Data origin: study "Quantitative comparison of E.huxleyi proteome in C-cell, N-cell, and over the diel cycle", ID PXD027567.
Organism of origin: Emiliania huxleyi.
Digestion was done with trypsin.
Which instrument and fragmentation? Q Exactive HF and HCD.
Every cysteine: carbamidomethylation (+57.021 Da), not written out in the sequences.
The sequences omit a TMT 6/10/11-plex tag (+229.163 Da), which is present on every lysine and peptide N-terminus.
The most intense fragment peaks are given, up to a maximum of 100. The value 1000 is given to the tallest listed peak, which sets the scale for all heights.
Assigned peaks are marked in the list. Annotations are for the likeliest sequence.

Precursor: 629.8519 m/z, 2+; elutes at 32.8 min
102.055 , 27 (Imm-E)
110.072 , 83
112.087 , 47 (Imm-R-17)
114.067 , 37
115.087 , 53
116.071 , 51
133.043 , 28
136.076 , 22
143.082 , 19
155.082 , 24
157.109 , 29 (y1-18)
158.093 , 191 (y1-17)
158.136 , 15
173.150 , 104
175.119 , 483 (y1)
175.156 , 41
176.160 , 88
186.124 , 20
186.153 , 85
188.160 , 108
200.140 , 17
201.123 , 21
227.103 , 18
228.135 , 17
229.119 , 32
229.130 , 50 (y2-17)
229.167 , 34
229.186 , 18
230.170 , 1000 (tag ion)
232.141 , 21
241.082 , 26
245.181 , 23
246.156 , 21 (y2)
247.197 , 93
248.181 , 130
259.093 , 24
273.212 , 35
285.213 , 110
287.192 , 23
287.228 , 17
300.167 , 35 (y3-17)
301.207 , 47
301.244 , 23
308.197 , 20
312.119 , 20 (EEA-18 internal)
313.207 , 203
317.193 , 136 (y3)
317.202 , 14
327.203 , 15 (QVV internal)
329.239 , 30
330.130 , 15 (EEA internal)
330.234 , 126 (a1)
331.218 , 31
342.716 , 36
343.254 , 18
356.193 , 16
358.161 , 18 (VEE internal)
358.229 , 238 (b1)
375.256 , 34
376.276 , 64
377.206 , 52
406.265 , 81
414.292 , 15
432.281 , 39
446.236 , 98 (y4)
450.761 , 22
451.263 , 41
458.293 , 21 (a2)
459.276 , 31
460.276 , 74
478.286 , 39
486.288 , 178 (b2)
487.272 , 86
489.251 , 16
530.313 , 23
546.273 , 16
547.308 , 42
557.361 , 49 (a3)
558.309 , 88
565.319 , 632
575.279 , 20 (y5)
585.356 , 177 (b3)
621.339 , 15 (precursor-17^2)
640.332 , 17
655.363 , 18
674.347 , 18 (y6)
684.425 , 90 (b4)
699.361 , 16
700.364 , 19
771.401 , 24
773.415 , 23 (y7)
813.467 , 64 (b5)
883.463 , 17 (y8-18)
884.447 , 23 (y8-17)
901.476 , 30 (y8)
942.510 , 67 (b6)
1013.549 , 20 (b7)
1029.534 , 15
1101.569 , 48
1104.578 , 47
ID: QQVVEEAAR
Estimated probability: 99%
Mods: only the fixed ones; Chemical formula: C50[13C]4H92N15[15N]O18; Calculated monoisotopic mass: 1257.6880 Da; Matched intensity: 49%; Protein: 1-deoxy-D-xylulose-5-phosphate reductoisomerase (DXPR1, R1D9B5); Position in protein: 440-448; Protein's organism: Emiliania huxleyi; Observed mass: 1257.689 Da; Order not shown by the fragments: none